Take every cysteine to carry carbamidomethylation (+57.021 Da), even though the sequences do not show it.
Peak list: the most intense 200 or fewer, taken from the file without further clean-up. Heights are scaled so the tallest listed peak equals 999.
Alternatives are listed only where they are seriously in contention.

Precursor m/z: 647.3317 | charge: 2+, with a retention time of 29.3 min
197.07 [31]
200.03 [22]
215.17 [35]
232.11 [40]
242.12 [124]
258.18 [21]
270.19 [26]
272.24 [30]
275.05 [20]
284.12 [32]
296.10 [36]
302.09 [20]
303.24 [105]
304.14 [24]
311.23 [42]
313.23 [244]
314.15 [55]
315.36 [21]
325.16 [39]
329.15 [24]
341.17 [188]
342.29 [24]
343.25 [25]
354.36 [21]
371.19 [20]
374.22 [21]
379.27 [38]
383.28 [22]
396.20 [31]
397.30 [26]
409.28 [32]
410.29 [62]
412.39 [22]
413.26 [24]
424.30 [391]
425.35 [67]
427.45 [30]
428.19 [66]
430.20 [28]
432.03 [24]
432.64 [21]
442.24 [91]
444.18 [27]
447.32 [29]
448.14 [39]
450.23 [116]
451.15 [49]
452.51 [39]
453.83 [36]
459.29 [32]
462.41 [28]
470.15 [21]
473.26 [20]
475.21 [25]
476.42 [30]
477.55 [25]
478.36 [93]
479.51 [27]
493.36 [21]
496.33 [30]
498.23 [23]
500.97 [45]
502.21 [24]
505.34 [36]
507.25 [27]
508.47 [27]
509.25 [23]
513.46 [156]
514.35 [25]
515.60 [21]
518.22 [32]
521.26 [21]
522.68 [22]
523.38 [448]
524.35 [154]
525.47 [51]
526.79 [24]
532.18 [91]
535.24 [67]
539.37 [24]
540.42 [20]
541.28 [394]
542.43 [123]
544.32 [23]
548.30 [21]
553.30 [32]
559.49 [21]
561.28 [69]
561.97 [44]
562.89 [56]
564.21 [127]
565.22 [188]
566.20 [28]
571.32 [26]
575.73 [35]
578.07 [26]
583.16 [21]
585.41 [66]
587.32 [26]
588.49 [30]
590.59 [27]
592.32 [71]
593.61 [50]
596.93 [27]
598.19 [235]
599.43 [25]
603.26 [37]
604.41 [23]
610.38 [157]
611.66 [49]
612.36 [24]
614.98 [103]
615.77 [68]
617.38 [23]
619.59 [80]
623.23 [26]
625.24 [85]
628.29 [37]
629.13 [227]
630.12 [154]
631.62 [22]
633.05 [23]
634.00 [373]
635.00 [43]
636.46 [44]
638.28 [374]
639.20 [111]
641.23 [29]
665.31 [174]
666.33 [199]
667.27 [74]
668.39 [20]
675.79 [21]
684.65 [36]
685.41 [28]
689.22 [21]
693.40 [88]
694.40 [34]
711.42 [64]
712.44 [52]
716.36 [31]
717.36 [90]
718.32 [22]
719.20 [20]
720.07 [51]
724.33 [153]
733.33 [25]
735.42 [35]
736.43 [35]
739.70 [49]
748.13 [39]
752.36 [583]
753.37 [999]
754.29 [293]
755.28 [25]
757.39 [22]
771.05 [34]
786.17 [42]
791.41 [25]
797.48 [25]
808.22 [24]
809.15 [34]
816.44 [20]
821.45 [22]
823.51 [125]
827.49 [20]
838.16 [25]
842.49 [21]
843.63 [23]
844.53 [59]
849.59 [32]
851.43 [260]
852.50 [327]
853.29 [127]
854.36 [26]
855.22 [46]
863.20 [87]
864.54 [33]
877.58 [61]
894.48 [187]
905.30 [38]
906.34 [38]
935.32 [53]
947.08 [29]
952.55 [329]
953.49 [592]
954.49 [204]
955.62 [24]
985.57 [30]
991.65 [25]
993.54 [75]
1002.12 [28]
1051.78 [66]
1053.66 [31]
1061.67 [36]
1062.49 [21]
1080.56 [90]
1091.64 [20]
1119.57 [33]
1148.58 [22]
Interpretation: LGAVTVSTN[Deamidated]M[Oxidation]AGR (confidence 98%)
PTMs: deamidation on N9 and oxidation on M10 | Formula: C52H92N16O20S | Precursor error: +7.3 ppm | Protein's organism: Cutibacterium granulosum | Precursor neutral mass: 1292.649 Da
Assigned peaks:
753.37: y7+
953.49: y9+
523.38: b6-H2O+
541.28: b6+
424.30: b5-H2O+
638.28: parent-H2O++
852.50: y8+
754.29: y7+ M+1
313.23: a4+
954.49: y9+ M+1
666.33: y6+
341.17: b4+
565.22: y5+
610.38: b7-H2O+
524.35: b6-H2O+ M+1
242.12: b3+
542.43: b6+ M+1
450.23: y4+
303.24: y3+
442.24: b5+
667.27: y6+ M+1
425.35: b5-H2O+ M+1
844.53: b9+
451.15: y4+ M+1
232.11: y2+
1119.57: b12+
566.20: y5+ M+1

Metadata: The sample under study is from Cutibacterium granulosum DSM 20700. Proteolytic enzyme: trypsin. Note that the data were acquired on Orbitrap Fusion Lumos with CID fragmentation. The fragment scans are low resolution (about ±0.5 m/z).